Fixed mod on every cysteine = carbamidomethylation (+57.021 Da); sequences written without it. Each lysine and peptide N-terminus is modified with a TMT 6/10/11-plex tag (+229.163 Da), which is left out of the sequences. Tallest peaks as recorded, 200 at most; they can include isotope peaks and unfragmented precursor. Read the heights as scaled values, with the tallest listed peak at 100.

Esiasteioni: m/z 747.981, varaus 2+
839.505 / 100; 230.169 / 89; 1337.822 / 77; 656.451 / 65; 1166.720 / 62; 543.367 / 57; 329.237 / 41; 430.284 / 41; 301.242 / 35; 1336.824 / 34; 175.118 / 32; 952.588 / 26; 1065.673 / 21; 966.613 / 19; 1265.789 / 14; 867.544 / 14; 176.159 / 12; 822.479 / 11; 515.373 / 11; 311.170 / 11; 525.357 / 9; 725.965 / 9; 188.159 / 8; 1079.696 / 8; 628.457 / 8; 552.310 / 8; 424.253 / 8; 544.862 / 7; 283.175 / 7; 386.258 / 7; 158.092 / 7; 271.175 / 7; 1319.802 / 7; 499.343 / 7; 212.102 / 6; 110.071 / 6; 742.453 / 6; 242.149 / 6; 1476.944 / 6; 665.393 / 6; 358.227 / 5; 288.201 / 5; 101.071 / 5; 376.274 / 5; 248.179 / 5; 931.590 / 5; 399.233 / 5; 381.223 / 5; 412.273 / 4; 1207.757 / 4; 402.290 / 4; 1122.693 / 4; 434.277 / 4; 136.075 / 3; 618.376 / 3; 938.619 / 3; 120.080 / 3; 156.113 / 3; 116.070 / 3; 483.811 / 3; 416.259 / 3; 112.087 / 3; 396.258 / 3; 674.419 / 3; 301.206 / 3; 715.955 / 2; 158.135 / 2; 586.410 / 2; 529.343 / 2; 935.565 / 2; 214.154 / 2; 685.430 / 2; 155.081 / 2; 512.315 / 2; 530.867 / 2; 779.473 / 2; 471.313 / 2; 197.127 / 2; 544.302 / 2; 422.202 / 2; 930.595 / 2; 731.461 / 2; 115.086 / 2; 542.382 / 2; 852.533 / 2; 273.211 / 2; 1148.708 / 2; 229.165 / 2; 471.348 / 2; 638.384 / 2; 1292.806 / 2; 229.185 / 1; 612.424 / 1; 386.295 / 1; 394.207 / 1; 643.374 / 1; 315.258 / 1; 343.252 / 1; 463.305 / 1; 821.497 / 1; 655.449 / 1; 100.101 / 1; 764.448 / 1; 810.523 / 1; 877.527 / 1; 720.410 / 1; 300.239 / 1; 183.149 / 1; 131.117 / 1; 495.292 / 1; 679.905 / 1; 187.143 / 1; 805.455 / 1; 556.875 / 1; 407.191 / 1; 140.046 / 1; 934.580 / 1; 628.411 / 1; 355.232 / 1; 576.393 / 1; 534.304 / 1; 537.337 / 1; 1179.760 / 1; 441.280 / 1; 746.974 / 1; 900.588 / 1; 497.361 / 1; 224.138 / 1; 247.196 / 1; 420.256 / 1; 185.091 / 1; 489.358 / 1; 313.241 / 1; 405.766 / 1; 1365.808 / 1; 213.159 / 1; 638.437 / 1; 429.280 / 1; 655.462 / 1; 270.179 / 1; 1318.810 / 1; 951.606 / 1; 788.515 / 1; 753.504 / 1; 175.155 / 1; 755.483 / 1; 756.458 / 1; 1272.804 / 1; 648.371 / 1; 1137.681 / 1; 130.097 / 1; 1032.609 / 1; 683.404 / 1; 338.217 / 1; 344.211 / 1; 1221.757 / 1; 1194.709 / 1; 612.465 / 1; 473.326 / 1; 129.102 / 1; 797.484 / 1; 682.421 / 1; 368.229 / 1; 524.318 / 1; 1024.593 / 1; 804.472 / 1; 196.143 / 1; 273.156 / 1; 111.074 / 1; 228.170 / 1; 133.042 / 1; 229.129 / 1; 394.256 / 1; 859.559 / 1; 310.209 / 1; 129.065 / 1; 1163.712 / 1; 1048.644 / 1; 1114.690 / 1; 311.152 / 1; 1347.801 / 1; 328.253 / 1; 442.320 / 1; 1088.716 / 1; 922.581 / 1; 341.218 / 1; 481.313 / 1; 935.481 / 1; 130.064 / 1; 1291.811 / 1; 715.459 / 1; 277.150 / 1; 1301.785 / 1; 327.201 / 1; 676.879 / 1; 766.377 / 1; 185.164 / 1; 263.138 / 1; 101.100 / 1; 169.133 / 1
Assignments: 175.118 y1 +R | 288.201 y2 +I | 416.259 y3 +Q | 529.343 y4 +I | 628.411 y5 +V | 685.430 y6 +G | 742.453 y7 +G | 839.505 y8 +P | 420.256 y8^2 | 952.588 y9 +L | 1065.673 y10 +L | 1166.720 y11 +T | 329.237 b1 +V | 430.284 b2 +T | 543.367 b3 +L | 656.451 b4 +L | 753.504 b5 +P | 810.523 b6 +G | 867.544 b7 +G | 966.613 b8 +V | 1079.696 b9 +I | 1207.757 b10 +Q | 158.092 y1-17 | 271.175 y2-17 | 399.233 y3-17 | 512.315 y4-17 | 822.479 y8-17 | 935.565 y9-17 | 1048.644 y10-17 | 1148.708 y11-18 | 412.273 b2-18 | 525.357 b3-18 | 638.437 b4-18 | 301.242 a1 | 402.290 a2 | 515.373 a3 | 628.457 a4 | 938.619 a8 | 1179.760 a10 | 155.081 int PG | 185.164 int VI-28 | 212.102 int PGG | 213.159 int VI | 214.154 int IQ-28 | 242.149 int IQ | 270.179 int GVI | 311.170 int PGGV | 327.201 int GGVI | 341.218 int VIQ | 355.232 int IQI | 424.253 int PGGVI | 552.310 int PGGVIQ | 101.071 immonium Q | 112.087 immonium R-17 | 230.169 intact tag
Peptide: VTLLPGGVIQIR 99%
Mods: only the fixed ones
Intensity explained: 67%
Bonds covered: 11 of 11
Protein's organism: Nematostella vectensis

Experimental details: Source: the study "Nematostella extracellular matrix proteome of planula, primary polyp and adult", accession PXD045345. The sample material stems from Nematostella vectensis. Mesoglea decellularized with N-lauryl-sarcosinate and water washes; proteins solubilized in 1 M DTT at 90 °C, TCA precipitated, SP3 trypsin digestion, TMT10plex labelling pooled as TMT9plex, offline high pH RP fractionation, LC-MS/MS on Q Exactive. Experimental condition: material: decellularized mesoglea (extracellular matrix). The proteins had been digested by trypsin. Measurements were performed with Q Exactive as the instrument.